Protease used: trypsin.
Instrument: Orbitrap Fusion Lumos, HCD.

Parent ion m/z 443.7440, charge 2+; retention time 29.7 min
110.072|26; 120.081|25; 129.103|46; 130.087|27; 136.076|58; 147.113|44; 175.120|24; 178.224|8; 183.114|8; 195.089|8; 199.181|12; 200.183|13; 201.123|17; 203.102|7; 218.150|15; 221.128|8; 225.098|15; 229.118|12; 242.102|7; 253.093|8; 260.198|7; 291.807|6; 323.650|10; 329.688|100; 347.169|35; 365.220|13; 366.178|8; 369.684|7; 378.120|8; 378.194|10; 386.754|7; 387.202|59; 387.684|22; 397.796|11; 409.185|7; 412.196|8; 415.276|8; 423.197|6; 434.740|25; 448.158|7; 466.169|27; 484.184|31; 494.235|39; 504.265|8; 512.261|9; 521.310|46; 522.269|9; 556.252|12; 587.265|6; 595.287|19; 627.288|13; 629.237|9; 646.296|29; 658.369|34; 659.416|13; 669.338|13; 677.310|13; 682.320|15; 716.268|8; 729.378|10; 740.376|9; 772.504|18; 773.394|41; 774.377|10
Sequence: IDHGVFAK (0.99)
Mods: none; Cleavages seen: 7 of 7; Stretches of unproven order: none
Peak assignments: 147.113 is y1, 218.150 is y2, 365.220 is y3, 521.310 is y5, 658.369 is y6, 329.688 is y6++, 773.394 is y7, 387.202 is y7++, 229.118 is b2, 366.178 is b3, 423.197 is b4, 522.269 is b5, 669.338 is b6, 740.376 is b7, 129.103 is y1-H2O, 130.087 is y1-NH3, 378.194 is y7-H2O++, 201.123 is a2, 434.740 is precursor-H2O++, 195.089 is HG internal, 253.093 is DH internal, 409.185 is DHGV internal, 110.072 is imm. H, 120.081 is imm. F
Probable second peptide in the scan: HSDGSYSTFGDR (3+), giving 175.120 is y1, 225.098 is b2, 347.169 is y3, 484.184 is b5, 494.235 is y4, 595.287 is y5, 682.320 is y6